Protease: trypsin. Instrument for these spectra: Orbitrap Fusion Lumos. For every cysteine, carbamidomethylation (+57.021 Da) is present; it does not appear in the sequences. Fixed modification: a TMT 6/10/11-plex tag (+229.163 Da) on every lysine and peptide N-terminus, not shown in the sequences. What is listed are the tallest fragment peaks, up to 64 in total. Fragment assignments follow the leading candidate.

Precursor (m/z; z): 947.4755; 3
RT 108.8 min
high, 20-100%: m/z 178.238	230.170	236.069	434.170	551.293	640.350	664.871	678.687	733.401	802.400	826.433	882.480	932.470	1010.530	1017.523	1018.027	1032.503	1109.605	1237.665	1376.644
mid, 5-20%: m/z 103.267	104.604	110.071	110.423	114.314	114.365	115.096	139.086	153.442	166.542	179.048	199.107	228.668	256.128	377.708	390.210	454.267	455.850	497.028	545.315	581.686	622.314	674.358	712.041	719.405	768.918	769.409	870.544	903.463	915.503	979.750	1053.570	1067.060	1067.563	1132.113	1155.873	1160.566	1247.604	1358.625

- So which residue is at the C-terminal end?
  Arginine, written R.

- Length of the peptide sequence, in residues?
  22 amino acid residues.

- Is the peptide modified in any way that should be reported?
  No, none to report.

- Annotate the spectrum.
  110.07 imm H, 230.17 whole tag, 390.21 y_3, 545.32 b_3, 640.35 y_5, 674.36 b_4, 769.41 y_6, 882.48 y_7, 903.46 b_6, 1010.53 y_8, 1032.50 b_7, 1109.61 y_9, 1160.57 b_8, 1237.67 y_10, 1247.60 b_9, 1358.63 b_10-H2O, 1376.64 b_10

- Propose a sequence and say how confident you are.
  SLDEQTEQSENLQVQLEHLQSR
Certainty: 99%